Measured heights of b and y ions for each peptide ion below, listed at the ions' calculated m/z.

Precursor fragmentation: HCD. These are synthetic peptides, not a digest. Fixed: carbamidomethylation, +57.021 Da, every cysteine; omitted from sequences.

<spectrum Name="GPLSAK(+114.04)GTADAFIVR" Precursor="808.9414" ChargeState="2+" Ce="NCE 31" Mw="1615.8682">
<mz_array>155.081 175.119 268.166 274.187 355.198 363.201 387.271 426.235 534.340 596.328 605.377 631.846 668.373 675.362 720.404 725.394 731.904 780.431 791.441 826.442 892.489 897.479 949.510 1012.506 1191.648 1230.611 1262.685 1343.695 1349.717 1442.764 1462.801</mz_array>
<intensity_array>23.0 9.0 9.0 6.0 8.0 4.0 6.0 6.0 5.0 14.0 24.0 7.0 19.0 13.0 11.0 4.0 1.0 12.0 17.0 2.0 15.0 1.0 100.0 2.0 35.0 2.0 20.0 2.0 22.0 1.0 6.0</intensity_array>
<ion>"b2" "y1" "b3" "y2" "b4" "b7^2+" "y3" "b5" "y4" "y10^2+" "y5" "y11^2+" "b6" "y12^2+" "y6" "b7" "y13^2+" "y14^2+" "y7" "b8" "y8" "b9" "y9" "b10" "y10" "b12" "y11" "b13" "y12" "b14" "y13"</ion>
</spectrum>

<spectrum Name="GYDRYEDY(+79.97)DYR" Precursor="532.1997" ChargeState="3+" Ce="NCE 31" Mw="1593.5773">
<mz_array>175.119 221.092 338.182 406.137 453.209 492.220 630.240 655.283 687.754 696.239 769.285 784.326 811.266 899.353 940.308 1103.372</mz_array>
<intensity_array>14.0 9.0 76.0 2.0 10.0 8.0 18.0 4.0 100.0 16.0 5.0 4.0 18.0 4.0 2.0 5.0</intensity_array>
<ion>"y1" "b2" "y2" "y5^2+" "y3" "b4" "y8^2+" "b5" "y9^2+" "y4" "y10^2+" "b6" "y5" "b7" "y6" "y7"</ion>
</spectrum>

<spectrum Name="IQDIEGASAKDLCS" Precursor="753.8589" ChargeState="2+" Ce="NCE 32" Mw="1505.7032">
<mz_array>242.150 266.081 357.177 379.165 470.261 564.780 599.304 622.286 693.324 727.362 780.356 851.393 908.414 1037.457 1128.553 1150.541 1241.637 1265.568</mz_array>
<intensity_array>52.0 27.0 100.0 2.0 6.0 3.0 3.0 19.0 11.0 1.0 16.0 6.0 23.0 21.0 5.0 7.0 4.0 18.0</intensity_array>
<ion>"b2" "y2" "b3" "y3" "b4" "b11^2+" "b5" "y5" "y6" "b7" "y7" "y8" "y9" "y10" "b11" "y11" "b12" "y12"</ion>
</spectrum>